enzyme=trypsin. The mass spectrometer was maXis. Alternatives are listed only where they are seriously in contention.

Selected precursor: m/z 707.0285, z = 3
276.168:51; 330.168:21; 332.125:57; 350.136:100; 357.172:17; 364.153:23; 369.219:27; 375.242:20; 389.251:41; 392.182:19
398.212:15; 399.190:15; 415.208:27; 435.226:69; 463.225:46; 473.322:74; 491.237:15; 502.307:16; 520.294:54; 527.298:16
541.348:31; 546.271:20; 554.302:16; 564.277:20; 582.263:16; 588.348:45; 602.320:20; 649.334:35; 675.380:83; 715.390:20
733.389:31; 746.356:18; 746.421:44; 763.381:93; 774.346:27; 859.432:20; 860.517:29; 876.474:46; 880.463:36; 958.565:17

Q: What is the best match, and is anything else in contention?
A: KFVSDGVFYAELNEMLTR 0.99

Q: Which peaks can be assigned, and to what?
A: y3+ (389.251); y4+ (520.294); y5+ (649.334); y6+ (763.381); y7+ (876.474); b2+ (276.168); b3+ (375.242); b7+ (733.389); b8+ (880.463); y6-NH3+ (746.356); y7-NH3+ (859.432); b7-H2O+ (715.390); internal-YAE (364.153)

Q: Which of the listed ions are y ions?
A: y3, y4, y5, y6 and y7.